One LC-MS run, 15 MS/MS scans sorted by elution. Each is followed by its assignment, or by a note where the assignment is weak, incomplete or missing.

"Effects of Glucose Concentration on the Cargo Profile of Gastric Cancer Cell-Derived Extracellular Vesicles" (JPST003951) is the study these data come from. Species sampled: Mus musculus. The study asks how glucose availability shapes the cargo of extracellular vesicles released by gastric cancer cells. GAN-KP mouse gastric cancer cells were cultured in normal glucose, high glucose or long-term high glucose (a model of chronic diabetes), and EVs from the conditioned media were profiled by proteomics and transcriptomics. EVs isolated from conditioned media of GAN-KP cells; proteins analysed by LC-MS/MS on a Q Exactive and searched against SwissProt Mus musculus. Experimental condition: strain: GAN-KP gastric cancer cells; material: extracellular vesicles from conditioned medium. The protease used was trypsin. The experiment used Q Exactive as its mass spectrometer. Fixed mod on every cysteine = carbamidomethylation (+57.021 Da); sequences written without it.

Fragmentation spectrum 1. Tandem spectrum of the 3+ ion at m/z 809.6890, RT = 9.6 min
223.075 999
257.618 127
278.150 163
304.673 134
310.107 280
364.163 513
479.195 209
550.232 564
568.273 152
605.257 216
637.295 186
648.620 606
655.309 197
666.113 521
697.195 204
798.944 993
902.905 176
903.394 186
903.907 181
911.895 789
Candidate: ETSLHSPSNTSASHSQGGGPPTSGM(ox), 0.60
Peak assignments: y_2 (223.075), y_3 (310.107), b_5 (568.273), y_6 (605.257), b_6-H2O (637.295), b_6 (655.309), b_19-H2O++ (902.905), b_19-NH3++ (903.394), b_19++ (911.895)

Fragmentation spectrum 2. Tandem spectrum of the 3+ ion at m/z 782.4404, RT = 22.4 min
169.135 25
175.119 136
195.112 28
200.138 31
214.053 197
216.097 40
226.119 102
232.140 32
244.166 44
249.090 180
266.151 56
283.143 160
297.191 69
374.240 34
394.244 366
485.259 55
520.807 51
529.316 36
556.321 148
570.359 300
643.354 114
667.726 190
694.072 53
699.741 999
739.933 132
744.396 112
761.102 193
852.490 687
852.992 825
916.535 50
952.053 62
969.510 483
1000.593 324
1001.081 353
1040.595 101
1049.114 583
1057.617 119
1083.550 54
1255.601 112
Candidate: TM(ox)PPAKPQPPARPPPPVLPANR, 0.90
Peak assignments: y_1 (175.119), b_2 (249.090), internal PPA (266.151), internal PAK (297.191), internal PPAK (394.244), y_10++ (529.316), y_20+++ (699.741), y_14++ (739.933), p-CH4SO+++ (761.102), y_16++ (852.490), y_16++ iso1 (852.992), y_17++ (916.535), y_18++ (952.053), y_19++ (1000.593), y_10-NH3 (1040.595), y_20++ (1049.114), y_10 (1057.617)

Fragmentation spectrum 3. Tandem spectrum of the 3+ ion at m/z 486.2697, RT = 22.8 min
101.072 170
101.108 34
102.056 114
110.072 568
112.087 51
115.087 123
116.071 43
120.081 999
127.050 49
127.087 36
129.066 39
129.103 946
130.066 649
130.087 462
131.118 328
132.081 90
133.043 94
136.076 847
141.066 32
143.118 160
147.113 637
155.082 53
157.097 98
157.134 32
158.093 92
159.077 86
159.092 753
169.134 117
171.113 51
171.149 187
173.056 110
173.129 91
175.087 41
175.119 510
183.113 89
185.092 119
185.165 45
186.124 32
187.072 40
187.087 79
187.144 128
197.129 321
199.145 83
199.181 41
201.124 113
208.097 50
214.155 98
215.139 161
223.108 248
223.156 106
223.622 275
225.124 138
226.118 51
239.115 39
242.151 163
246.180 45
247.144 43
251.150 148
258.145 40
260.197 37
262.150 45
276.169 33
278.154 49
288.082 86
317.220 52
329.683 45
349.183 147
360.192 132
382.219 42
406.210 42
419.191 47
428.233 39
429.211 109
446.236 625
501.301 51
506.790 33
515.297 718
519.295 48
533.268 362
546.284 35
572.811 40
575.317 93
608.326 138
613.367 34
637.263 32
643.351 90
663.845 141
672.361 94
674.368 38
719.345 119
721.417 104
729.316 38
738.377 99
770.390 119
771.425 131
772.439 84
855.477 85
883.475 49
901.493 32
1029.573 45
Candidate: LQADPQRFPSGIK, 0.99
Peak assignments: imm Q (101.072), imm K (101.108), imm R-NH3 (112.087), imm F (120.081), y_1-H2O (129.103), y_1-NH3 (130.087), y_1 (147.113), a_2 (214.155), b_2-NH3 (225.124), b_2 (242.151), internal SGI (258.145), y_2 (260.197), y_3 (317.220), internal PQR (382.219), y_5 (501.301), y_9-NH3++ (506.790), y_9++ (515.297), y_10++ (572.811), y_11++ (608.326), y_12-NH3++ (663.845), y_12++ (672.361)

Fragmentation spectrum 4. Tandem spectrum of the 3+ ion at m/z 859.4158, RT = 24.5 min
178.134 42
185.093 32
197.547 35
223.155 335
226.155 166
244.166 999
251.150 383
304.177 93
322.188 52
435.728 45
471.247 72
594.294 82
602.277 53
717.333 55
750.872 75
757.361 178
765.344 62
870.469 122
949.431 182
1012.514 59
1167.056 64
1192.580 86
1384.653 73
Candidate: HLATGNYLAAEENPSYKGDVSDPK, 0.90
Peak assignments: internal PS (185.093), a_2 (223.155), y_2-H2O (226.155), y_2 (244.166), b_2 (251.150), b_3-H2O (304.177), b_3 (322.188), b_8++ (435.728), b_9++ (471.247), b_6 (594.294), y_7 (717.333), b_7 (757.361), b_10 (1012.514), b_22++ (1167.056), y_11 (1192.580), b_13 (1384.653)

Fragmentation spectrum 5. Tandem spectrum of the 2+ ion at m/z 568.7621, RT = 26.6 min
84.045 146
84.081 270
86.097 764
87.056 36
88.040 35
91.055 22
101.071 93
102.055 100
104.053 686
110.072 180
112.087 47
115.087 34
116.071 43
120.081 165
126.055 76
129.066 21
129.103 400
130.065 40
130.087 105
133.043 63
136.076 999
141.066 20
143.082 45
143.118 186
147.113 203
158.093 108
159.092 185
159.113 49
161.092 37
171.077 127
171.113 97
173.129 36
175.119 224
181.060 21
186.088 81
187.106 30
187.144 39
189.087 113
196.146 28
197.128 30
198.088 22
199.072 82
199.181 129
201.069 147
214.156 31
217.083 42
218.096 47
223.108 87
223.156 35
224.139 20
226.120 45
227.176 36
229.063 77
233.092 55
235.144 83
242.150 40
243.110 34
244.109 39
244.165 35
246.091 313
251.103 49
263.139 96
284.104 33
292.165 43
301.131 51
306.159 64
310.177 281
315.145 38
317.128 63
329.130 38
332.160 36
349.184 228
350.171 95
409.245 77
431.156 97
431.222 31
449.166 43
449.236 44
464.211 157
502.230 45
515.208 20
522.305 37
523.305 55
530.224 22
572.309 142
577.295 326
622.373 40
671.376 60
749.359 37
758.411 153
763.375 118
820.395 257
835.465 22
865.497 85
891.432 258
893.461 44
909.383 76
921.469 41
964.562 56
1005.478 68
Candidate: MNAGWLDSSR, 0.99
Peak assignments: imm L/I (86.097), imm N (87.056), imm D (88.040), imm M (104.053), imm R-NH3 (112.087), y_1-NH3 (158.093), imm W (159.092), y_1 (175.119), a_2 (218.096), b_2-NH3 (229.063), internal NAG (243.110), b_2 (246.091), internal AGW (315.145), b_3 (317.128), y_3-NH3 (332.160), y_3 (349.184), y_4 (464.211), internal WLDS (502.230), y_5 (577.295), y_6 (763.375), y_7 (820.395), y_8 (891.432), y_9 (1005.478)

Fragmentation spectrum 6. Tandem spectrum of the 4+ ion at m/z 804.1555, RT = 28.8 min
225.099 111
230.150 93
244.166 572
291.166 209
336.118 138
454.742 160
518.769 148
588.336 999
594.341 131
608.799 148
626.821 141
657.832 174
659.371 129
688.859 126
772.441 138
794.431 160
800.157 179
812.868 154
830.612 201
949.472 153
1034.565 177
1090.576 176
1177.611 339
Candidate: KAAVSHWQQQSYLDSGIHSGATTTAPSLSGK, 0.90
Peak assignments: internal SH (225.099), y_3 (291.166), b_8++ (454.742), b_9++ (518.769), y_6 (588.336), b_6 (594.341), y_14++ (657.832), y_7 (659.371), y_12 (1090.576), y_13 (1177.611)

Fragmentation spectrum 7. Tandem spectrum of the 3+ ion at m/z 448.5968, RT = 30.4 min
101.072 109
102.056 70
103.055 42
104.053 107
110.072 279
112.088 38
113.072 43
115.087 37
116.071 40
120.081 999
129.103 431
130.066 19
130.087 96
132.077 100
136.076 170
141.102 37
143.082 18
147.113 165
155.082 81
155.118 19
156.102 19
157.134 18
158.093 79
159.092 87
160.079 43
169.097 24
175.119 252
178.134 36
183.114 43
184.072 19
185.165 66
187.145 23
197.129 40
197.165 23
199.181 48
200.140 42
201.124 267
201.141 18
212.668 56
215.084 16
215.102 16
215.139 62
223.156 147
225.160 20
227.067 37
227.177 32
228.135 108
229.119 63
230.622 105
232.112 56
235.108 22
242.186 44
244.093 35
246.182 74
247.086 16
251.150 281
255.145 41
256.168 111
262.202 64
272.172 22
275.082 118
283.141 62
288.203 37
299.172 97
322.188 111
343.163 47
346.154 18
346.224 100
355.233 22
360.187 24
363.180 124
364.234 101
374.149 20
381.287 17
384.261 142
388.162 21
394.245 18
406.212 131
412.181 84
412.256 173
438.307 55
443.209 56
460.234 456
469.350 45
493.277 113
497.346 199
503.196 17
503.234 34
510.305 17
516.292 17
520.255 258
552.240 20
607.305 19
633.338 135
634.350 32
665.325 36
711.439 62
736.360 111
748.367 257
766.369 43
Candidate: LKAALVDINCVK, 0.99
Peak assignments: y_1-H2O (129.103), y_1-NH3 (130.087), y_1 (147.113), b_2-NH3 (225.160), b_2 (242.186), y_2 (246.182), b_4 (384.261), y_3 (406.212), a_5 (469.350), b_5 (497.346), y_4 (520.255), y_5 (633.338), b_7 (711.439), y_6 (748.367)

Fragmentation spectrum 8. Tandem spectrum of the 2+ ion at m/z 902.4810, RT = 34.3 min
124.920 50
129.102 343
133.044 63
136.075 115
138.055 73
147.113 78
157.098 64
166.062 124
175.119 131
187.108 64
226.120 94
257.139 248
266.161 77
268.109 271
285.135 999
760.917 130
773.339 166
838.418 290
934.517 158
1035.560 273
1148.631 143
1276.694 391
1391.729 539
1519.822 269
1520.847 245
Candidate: FHKDGALTQLNVAFSR, 0.90
Peak assignments: y_1 (175.119), a_2 (257.139), internal HK (266.161), b_2 (285.135), y_8 (934.517), y_9 (1035.560), y_10 (1148.631), y_12 (1276.694), y_13 (1391.729), y_14 (1519.822)

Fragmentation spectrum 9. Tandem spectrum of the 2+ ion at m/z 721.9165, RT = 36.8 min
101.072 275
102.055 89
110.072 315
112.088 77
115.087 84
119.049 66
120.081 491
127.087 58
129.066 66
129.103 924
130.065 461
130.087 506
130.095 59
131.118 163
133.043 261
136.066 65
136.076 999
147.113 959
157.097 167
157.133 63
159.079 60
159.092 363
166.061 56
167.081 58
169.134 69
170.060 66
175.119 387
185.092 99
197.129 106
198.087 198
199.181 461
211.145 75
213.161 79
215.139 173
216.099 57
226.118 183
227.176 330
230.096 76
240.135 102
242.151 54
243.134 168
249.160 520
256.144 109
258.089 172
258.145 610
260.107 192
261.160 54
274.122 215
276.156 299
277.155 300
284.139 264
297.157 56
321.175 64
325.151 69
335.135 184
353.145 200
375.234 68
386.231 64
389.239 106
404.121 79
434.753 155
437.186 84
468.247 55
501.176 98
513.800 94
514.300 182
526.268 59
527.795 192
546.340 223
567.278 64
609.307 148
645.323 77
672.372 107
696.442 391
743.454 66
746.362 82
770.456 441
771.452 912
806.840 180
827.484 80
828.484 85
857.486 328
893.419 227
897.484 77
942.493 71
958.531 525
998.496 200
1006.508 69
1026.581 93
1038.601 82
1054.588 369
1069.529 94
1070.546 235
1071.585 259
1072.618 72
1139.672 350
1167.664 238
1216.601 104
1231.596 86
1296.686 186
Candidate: YLIRPQPWLEK, 0.99
Peak assignments: imm Q (101.072), imm E (102.055), imm R-NH3 (112.088), y_1-H2O (129.103), y_1-NH3 (130.087), imm Y (136.076), y_1 (147.113), imm W (159.092), a_2 (249.160), y_2-H2O (258.145), y_2 (276.156), b_2 (277.155), b_6++ (386.231), y_3 (389.239), b_7++ (434.753), internal PWLE (526.268), b_8++ (527.795), b_4 (546.340), y_5 (672.372), a_6 (743.454), b_6 (771.452), y_7 (897.484), b_8 (1054.588), a_9 (1139.672), b_9 (1167.664)

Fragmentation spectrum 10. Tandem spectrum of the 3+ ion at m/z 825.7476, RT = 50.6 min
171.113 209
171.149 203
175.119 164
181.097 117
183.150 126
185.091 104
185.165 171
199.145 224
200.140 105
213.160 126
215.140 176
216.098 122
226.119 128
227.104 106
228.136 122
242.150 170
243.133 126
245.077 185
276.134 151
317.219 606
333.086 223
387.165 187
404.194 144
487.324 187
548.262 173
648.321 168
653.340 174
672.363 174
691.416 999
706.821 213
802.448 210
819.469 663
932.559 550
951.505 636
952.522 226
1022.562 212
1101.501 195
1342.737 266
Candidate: VVGIHM(ox)QGIGCDEMLQGFAVAVK, 0.90
Peak assignments: internal GI (171.113), a_2 (171.149), b_2 (199.145), internal GIG (228.136), internal LQ (242.150), internal DE (245.077), internal GFA (276.134), y_3 (317.219), internal GCD (333.086), internal QGFA (404.194), y_5 (487.324), b_6 (653.340), y_7 (691.416), b_13++ (706.821), y_8-NH3 (802.448), y_8 (819.469), y_9 (932.559), b_9 (951.505)

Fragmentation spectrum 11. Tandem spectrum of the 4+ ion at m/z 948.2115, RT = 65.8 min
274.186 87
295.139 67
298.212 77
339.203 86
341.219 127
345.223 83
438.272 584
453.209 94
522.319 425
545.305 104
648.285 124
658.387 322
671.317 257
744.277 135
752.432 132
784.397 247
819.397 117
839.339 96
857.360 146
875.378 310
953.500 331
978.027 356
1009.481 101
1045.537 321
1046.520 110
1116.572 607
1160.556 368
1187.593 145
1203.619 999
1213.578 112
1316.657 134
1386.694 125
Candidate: VSHEFAINFNPTNPFCSGVDGIAQAYSACLPHIR, 0.60
Peak assignments: b_4 (453.209), y_4 (522.319), internal PFCSGV (648.285), b_6 (671.317), b_7 (784.397), y_8 (953.500), y_9 (1116.572), y_10 (1187.593), y_12 (1386.694)

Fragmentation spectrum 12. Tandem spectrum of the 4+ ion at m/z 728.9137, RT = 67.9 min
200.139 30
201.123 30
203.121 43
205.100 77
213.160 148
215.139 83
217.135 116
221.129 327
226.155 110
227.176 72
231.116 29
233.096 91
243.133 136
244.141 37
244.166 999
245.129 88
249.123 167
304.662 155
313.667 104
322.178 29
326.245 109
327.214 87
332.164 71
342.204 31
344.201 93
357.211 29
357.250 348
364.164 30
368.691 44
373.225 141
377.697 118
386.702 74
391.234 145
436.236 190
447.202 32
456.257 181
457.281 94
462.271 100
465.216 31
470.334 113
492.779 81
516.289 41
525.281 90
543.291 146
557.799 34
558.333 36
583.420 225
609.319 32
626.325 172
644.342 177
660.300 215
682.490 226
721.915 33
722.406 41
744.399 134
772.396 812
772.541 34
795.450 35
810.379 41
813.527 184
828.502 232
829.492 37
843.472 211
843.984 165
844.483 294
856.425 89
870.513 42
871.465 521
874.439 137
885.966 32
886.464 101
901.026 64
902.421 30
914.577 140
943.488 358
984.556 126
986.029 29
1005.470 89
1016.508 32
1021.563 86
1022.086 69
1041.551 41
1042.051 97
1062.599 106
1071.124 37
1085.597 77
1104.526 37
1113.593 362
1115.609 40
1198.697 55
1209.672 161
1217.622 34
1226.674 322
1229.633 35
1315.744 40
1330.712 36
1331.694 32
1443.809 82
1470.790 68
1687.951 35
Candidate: RVAESTQVLELPFKGDDITMVLILPK, 0.99
Peak assignments: internal MV-CO (203.121), internal TM-CO (205.100), internal VL (213.160), internal IT (215.139), internal PF-CO (217.135), y_2-H2O (226.155), internal LI (227.176), internal MV (231.116), internal TM (233.096), internal LE (243.133), y_2 (244.166), internal PF (245.129), b_6-H2O++ (313.667), internal VLI (326.245), b_3 (327.214), internal TMV (332.164), internal VLE (342.204), internal MVL (344.201), y_3 (357.250), internal PFK (373.225), b_7-H2O++ (377.697), b_7++ (386.702), b_8++ (436.236), b_4 (456.257), y_4 (470.334), b_9++ (492.779), b_5-H2O (525.281), b_5 (543.291), y_5 (583.420), b_6-H2O (626.325), b_6 (644.342), internal PFKGDD (660.300), y_6 (682.490), y_13++ (721.915), a_7 (744.399), b_7 (772.396), y_14++ (795.450), y_7 (813.527), a_8 (843.472), y_15++ (843.984), y_15++ iso1 (844.483), b_8 (871.465), b_16++ (885.966), y_8 (914.577), b_17++ (943.488), b_9 (984.556), b_19-H2O++ (1041.551), b_19-NH3++ (1042.051), y_19-NH3++ (1062.599), y_19++ (1071.124), a_10 (1085.597), b_10 (1113.593), b_11 (1226.674), b_13 (1470.790)

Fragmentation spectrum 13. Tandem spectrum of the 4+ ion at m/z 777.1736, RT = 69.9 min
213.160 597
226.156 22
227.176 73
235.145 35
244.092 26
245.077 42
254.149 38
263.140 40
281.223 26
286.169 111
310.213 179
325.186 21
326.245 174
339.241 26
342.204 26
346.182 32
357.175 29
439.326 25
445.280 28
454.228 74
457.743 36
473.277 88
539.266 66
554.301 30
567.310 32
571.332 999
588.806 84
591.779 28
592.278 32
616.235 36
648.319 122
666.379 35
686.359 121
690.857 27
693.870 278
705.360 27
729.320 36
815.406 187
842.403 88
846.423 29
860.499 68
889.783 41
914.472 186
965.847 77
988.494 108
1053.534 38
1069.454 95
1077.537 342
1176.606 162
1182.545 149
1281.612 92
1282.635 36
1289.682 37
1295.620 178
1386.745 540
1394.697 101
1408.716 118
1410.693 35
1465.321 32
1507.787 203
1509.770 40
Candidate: IVLLDESFHPLNELVPLVYVEDPKGNR, 0.99
Peak assignments: b_2 (213.160), internal PK (226.156), internal LL (227.176), internal VY-CO (235.145), internal NE (244.092), internal DE (245.077), internal VY (263.140), y_5++ (286.169), internal LVP (310.213), internal PLN (325.186), b_3 (326.245), internal LLD (342.204), y_3 (346.182), internal LNE (357.175), b_4 (439.326), internal PLNE (454.228), y_8++ (457.743), internal PLVY (473.277), y_9++ (539.266), y_5-NH3 (554.301), b_10-H2O++ (567.310), y_5 (571.332), y_10++ (588.806), internal PLNELV (666.379), y_6 (686.359), y_12++ (693.870), y_7 (815.406), y_23+++ (889.783), y_8 (914.472), y_9 (1077.537), y_10 (1176.606), y_11 (1289.682), y_12 (1386.745), b_13 (1507.787)

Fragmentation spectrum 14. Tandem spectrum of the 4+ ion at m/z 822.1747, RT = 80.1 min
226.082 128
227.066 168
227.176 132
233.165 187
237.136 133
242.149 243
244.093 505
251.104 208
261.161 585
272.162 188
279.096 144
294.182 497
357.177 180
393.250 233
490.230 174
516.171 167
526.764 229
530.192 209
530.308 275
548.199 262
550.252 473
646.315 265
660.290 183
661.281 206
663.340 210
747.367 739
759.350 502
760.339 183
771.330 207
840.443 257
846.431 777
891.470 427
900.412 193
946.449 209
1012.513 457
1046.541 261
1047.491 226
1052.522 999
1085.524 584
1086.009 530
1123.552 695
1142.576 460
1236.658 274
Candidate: VLQDYTGLILFLEEDHYLAPDFYHVFK, 0.90
Peak assignments: internal TGL (272.162), y_2 (294.182), internal LQD (357.177), y_3 (393.250), y_8++ (526.764), y_4 (530.308), internal PDFYHV (759.350), y_6 (840.443), y_15-H2O++ (946.449), y_8 (1052.522), y_17++ (1085.524), y_9 (1123.552), y_10 (1236.658)

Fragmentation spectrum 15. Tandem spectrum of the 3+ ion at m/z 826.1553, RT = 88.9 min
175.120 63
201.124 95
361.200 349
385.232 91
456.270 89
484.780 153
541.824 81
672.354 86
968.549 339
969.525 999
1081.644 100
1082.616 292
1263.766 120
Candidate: RALVTEVAAGLLSLLPTVPVDWR, 0.90
Peak assignments: y_1 (175.120), internal VT (201.124), y_2 (361.200), b_7++ (385.232), b_9++ (456.270), b_10++ (484.780), y_5 (672.354), b_10 (968.549), y_8 (969.525), b_11 (1081.644), y_9 (1082.616), b_13-H2O (1263.766)